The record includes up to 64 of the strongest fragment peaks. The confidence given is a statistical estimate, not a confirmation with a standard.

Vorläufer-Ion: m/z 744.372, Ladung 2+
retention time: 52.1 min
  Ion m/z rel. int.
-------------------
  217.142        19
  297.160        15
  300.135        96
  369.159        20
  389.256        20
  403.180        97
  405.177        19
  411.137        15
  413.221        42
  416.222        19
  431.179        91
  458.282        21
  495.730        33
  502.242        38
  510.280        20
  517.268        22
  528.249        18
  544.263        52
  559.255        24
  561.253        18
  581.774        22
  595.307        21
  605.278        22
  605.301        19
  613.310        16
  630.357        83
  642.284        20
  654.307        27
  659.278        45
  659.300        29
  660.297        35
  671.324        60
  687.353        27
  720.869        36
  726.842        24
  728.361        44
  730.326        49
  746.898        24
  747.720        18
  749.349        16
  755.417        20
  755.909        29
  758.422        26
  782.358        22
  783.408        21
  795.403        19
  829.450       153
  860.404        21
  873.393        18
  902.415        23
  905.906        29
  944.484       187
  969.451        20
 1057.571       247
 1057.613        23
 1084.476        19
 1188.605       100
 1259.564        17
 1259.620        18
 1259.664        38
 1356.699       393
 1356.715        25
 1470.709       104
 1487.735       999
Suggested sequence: MPAMLDAQNQLQK
Confidence in the match: 99%
PTMs: none
Chemical formula: C62H106N18O20S2
Bond coverage: 8 of 12
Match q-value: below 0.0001
Measured neutral mass: 1486.729 Da
Residues the ladder does not order: N9-K13
Identified fragments:
mz,ion
300.135,b3
403.180,a4
413.221,int PAML
431.179,b4
528.249,int PAMLD
544.263,b5
630.357,y5
659.300,b6
730.326,b7
758.422,y6
829.450,y7
944.484,y8
1057.571,y9
1188.605,y10
1259.620,y11
1356.699,y12
1487.735,parent

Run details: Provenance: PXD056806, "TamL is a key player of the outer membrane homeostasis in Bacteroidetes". Organism: Flavobacterium johnsoniae. Outer membrane or OMV proteins digested by FASP with trypsin; nanoLC (C18 Aurora 25 cm, 60 min gradient) on timsTOF Pro with DDA-PASEF. Sample conditions: medium: CYE medium. Digested with trypsin. Spectra from timsTOF Pro.